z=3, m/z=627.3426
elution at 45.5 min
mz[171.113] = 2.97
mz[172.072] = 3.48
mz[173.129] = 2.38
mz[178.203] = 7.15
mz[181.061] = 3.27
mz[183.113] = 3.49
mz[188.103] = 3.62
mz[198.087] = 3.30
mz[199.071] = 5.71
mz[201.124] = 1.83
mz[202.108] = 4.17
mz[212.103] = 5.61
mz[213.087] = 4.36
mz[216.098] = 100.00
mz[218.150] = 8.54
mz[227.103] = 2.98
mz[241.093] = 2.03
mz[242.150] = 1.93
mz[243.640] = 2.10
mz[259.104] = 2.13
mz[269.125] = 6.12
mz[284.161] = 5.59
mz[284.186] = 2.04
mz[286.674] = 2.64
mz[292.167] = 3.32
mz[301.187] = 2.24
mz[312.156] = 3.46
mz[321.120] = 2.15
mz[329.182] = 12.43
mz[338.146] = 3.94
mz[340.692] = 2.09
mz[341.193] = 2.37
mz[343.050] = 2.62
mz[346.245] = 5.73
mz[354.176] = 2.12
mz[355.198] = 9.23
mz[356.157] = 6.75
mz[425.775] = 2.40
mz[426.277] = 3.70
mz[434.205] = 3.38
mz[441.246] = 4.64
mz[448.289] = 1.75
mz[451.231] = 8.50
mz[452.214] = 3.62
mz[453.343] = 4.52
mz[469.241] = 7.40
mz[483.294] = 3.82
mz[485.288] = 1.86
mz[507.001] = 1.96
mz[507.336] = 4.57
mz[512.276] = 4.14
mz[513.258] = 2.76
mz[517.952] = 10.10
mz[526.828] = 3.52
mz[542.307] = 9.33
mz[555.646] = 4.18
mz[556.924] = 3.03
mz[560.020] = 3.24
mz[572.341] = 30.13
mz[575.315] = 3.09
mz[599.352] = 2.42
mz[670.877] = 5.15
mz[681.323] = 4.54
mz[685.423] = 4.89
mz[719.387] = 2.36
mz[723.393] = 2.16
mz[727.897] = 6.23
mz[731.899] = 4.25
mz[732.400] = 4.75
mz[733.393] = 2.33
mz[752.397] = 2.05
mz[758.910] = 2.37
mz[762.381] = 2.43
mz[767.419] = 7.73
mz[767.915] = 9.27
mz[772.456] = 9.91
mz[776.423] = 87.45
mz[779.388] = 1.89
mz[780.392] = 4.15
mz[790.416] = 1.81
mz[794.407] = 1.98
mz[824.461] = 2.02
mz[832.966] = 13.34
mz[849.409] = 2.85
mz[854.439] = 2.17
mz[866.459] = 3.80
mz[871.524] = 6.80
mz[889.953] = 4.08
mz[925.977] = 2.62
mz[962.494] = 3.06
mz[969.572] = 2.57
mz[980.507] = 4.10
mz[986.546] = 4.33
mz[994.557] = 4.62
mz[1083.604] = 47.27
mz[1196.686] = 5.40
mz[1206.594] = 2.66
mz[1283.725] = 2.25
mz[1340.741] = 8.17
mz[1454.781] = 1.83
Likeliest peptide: TNLPNGSLPDVSLPEKKA
Posterior probability: 99%
Formula: C82H138N22O28
Theoretical neutral mass: 1879.0051 Da
Intensity explained: 73%
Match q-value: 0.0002
Ion assignments:
- b2+, 216.098
- y15++, 776.423
- y10+, 1083.604
- y5+, 572.341
- y16++, 832.966
- b3+, 329.182
- y15+++, 517.952
- y7+, 772.456
- y10++, 542.307
- y15-NH3++, 767.915
- int(PEK), 355.198
- y2+, 218.150
- y13+, 1340.741
- y15-H2O++, 767.419
- int(PNGSL), 469.241
- y8+, 871.524
- int(PNGS), 356.157
- y14++, 727.897
- int(PNG), 269.125
- y3+, 346.245
- b2-NH3+, 199.071
- int(PN), 212.103
- y11+, 1196.686
- y13++, 670.877
- y6+, 685.423
- int(PD), 213.087
- y9+, 986.546
- y16+++, 555.646
- b8-NH3+, 780.392
- int(PEKK), 483.294
- a2+, 188.103
- int(NG), 172.072
- b3-NH3+, 312.156
- b2-H2O+, 198.087
- int(PE), 227.103
- y5++, 286.674
- y14-NH3++, 719.387
- y12+, 1283.725
- a3+, 301.187
- int(NGS), 259.104
- int(NGS-H2O), 241.093
- y2-NH3+, 201.124
- y14+, 1454.781

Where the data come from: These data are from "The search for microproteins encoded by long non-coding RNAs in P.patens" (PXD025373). The sample analysed here came from Physcomitrium patens. Conditions of this sample: material: gametophore; extract: endogenous peptides. Which protease was used? None; the peptides were measured undigested. Acquired on Q Exactive HF with HCD.